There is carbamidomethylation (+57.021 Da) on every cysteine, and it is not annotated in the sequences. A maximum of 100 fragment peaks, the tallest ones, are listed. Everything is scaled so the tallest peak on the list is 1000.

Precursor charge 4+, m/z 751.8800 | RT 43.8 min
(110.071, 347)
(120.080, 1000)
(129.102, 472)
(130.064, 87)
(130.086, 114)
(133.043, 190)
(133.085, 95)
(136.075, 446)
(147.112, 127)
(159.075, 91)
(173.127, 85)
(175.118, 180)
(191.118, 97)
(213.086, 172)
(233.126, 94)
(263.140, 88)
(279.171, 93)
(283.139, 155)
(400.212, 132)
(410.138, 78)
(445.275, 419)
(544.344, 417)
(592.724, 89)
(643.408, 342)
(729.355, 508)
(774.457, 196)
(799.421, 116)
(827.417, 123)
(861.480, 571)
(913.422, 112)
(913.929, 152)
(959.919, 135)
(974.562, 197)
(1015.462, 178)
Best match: IQHSITAQDHQPTPDSCIISMVVGQLK isolated at M+1 (0.90)
Modified residues: only the fixed ones; Share of listed intensity explained: 53%; Protein: Nuclear transport factor 2 (NUTF2, P61970); Location: 64-90; Taxon: Homo sapiens; Observed mass: 3003.491 Da (M+1 peak); Residues whose order the peaks leave open: I1-T13, P14-I18, S20-M21, G24-L26
Annotated peaks: 861.480 = y8; 729.355 = b13^2+; 129.102 = y1-H2O; 445.275 = y4; 544.344 = y5; 110.071 = Imm-H; 643.408 = y6; 974.562 = y9; 133.043 = Imm-C(cam); 1015.462 = b18^2+; 213.086 = PD internal; 147.112 = y1; 130.086 = y1-NH3

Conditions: The sample was sourced from Homo sapiens. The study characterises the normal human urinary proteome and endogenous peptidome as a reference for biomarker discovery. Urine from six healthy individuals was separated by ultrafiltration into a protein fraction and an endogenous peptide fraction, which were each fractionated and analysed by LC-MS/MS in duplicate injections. Conditions of this sample: material: urine; clinical group: healthy; extract: protein fraction (ultrafiltration retentate, digested); fraction: fraction 7-9; method: LC-MS/MS, Q Exactive. Ion dissociation was performed by HCD.